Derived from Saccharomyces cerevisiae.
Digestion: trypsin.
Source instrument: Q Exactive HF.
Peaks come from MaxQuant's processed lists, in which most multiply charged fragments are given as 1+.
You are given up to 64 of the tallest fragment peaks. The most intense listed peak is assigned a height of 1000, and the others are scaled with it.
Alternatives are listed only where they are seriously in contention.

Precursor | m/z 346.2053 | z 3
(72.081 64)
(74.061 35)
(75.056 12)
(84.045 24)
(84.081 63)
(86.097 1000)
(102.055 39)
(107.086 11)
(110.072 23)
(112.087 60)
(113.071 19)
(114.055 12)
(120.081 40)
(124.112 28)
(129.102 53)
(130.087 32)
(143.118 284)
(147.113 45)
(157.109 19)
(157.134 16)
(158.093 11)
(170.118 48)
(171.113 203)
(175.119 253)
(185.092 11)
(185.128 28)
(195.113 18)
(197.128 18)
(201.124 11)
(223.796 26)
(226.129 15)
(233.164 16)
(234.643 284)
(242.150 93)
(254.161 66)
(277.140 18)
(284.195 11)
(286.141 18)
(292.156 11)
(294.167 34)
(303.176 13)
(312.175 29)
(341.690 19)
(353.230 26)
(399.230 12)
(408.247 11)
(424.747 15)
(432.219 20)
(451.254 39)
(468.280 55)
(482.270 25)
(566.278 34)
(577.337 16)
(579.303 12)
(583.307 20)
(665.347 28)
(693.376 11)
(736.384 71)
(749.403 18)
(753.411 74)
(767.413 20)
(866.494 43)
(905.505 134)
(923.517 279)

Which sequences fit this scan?
1. IGIAVDHRR (confidence 99%)

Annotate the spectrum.
| m/z | ion |
|---|---|
| 86.10 | imm L/I |
| 143.12 | a2 |
| 234.64 | y3^2+ |
| 923.52 | y8 |
| 175.12 | y1 |
| 171.11 | b2 |
| 905.51 | y8-H2O |
| 242.15 | internal-GIA |
| 753.41 | y6 |
| 736.38 | y6-NH3 |
| 72.08 | imm V |
| 112.09 | imm R-NH3 |
| 468.28 | y3 |
| 866.49 | y7 |
| 451.25 | y3-NH3 |
| 566.28 | y4-NH3 |
| 294.17 | internal-HR |
| 665.35 | y5-NH3 |
| 185.13 | internal-IA |
| 110.07 | imm H |
| 583.31 | y4 |
| 157.11 | y1-H2O |
| 341.69 | y5^2+ |
| 286.14 | internal-AVD |
| 157.13 | internal-IA-CO |
| 424.75 | y7-H2O^2+ |
| 226.13 | y3-NH3^2+ |
| 292.16 | y4^2+ |
| 158.09 | y1-NH3 |
| 284.20 | b3 |

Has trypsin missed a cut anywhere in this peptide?
1 found, after R8.

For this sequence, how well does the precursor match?
We calculate m/z 346.2052, so the error is +0.3 ppm.